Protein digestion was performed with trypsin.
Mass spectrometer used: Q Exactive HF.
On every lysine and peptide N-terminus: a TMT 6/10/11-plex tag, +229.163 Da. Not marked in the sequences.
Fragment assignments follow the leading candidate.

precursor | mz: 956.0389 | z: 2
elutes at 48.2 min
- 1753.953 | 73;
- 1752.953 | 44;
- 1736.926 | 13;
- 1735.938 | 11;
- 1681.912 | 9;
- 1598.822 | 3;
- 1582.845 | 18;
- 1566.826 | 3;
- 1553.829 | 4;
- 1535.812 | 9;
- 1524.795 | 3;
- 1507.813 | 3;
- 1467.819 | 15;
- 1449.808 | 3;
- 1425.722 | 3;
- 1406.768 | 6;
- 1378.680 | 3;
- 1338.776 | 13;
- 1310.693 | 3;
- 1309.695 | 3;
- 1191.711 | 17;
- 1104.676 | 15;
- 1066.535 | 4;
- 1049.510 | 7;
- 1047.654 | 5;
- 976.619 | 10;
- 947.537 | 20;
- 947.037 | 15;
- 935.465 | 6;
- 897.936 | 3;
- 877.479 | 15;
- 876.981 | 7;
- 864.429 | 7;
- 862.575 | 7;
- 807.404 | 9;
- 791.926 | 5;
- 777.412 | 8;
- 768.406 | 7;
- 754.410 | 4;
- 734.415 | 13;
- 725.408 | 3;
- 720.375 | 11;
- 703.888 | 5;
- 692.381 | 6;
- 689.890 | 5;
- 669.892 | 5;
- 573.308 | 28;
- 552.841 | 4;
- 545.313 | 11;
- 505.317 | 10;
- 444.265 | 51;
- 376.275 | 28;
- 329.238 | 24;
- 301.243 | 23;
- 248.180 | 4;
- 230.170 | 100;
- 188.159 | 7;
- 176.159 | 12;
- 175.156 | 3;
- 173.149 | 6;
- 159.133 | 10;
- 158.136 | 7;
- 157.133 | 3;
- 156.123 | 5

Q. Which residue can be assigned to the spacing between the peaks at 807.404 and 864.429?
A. The separation is 57.025, consistent with glycine (G) at residue mass 57.021.

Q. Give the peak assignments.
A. {"y1 +K": 376.275, "y2 +E": 505.317, "y3 +K": 862.575, "y4 +N": 976.619, "y5 +A": 1047.654, "y6 +G": 1104.676, "y6++": 552.841, "y7 +S": 1191.711, "y8 +F": 1338.776, "y8++": 669.892, "y9 +E": 1467.819, "y9++": 734.415, "y10 +D": 1582.845, "y10++": 791.926, "b1 +V": 329.238, "b2 +D": 444.265, "b3 +E": 573.308, "b4 +F": 720.375, "b5 +S": 807.404, "b6 +G": 864.429, "b7 +A": 935.465, "b8 +N": 1049.510, "b9 +K": 1406.768, "b9++": 703.888, "b10 +E": 1535.812, "b10++": 768.406, "y9-H2O": 1449.808, "y9-H2O++": 725.408, "a1": 301.243, "a3": 545.313, "a4": 692.381, "a10": 1507.813, "parent-H2O++": 947.037, "parent-NH3++": 947.537, "tag ion": 230.170}

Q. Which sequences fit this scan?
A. VDEFSGANKEK - confident, 99%

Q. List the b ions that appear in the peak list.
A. b1, b2, b3, b4, b5, b6, b7, b8, b9 and b10.

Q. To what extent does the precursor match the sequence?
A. Error in ppm: -4.5 (calculated m/z 956.0432).

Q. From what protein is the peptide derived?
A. Thioredoxin (TXN, O97508), residues 86 to 96.

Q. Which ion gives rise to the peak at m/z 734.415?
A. That peak, m/z 734.415, is y9++: the last 9 residues (EFSGANKEK), charge 2+.